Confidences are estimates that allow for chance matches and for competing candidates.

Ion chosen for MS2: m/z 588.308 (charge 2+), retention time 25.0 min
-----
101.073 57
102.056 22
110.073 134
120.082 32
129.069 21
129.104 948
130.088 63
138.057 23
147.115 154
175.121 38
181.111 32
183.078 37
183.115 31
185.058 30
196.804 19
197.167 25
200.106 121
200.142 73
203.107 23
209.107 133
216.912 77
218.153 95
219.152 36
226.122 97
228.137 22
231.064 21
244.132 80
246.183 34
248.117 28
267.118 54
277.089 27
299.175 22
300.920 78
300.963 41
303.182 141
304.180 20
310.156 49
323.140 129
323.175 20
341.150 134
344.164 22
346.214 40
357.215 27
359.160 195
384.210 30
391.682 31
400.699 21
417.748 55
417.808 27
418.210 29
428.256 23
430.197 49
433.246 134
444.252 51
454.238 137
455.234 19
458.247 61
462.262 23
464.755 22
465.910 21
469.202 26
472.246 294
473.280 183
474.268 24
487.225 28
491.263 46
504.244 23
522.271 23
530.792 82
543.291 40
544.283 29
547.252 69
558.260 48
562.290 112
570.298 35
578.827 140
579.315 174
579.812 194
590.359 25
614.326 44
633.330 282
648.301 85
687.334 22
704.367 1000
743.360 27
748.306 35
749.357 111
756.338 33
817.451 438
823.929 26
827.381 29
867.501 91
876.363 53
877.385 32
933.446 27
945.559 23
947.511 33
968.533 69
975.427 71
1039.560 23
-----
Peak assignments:
imm Q: 101.07
imm E: 102.06
y1-18: 129.10
y1-17: 130.09
y1: 147.12
internal QA: 200.11
y2-18: 200.14
y2: 218.15
b2: 231.06
internal DK: 244.13
b3-18: 341.15
y3: 346.21
internal DKI: 357.22
b3: 359.16
internal DKIA: 428.26
y4: 433.25
a4: 444.25
b4-18: 454.24
b4: 472.25
y9^2+: 473.28
y10^2+: 530.79
y5-18: 544.28
y5: 562.29
b6: 614.33
y6: 633.33
y7-17: 687.33
y7: 704.37
b7: 743.36
y8: 817.45
Candidate: DDKIAAESQAK, probability 99%
Molecular formula: C48H82N14O20 | Theoretical neutral mass: 1174.5830 Da | Cleavages seen: 10 of 10 | Source protein: Putative host cell surface-exposed lipoprotein Ltp-like HTH region domain-containing protein (CKN69_11870, A0A7Z8G3E2) | Location: 66-76 | Species: Carnobacterium divergens

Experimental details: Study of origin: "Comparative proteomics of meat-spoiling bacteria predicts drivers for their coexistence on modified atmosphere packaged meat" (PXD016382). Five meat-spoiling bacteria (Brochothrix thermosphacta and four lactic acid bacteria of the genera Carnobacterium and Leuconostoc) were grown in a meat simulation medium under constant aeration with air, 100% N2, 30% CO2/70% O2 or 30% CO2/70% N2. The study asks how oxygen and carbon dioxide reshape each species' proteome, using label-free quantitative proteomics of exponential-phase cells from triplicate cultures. Sample details: material: bacterial cells; medium: meat simulation medium; time: exponential growth phase. The proteins were cleaved with trypsin. MS2 spectra: HCD, acquired on Q Exactive HF-X.